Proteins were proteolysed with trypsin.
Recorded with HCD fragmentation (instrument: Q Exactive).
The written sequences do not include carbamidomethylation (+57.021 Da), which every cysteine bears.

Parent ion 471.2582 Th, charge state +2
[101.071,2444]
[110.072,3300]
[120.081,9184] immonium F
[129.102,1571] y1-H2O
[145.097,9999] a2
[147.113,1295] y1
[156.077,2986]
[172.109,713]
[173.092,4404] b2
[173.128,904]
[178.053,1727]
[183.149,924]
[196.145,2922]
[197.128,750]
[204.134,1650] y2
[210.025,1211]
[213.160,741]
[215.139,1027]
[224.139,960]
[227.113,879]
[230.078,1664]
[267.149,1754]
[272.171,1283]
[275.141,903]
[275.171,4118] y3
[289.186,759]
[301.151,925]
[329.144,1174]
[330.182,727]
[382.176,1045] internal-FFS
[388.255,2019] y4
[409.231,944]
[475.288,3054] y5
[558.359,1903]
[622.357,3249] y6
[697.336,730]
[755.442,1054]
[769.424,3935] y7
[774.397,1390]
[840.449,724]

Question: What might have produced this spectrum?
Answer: TAFFSIAGK 99%

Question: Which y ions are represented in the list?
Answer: y1, y2, y3, y4, y5, y6 and y7.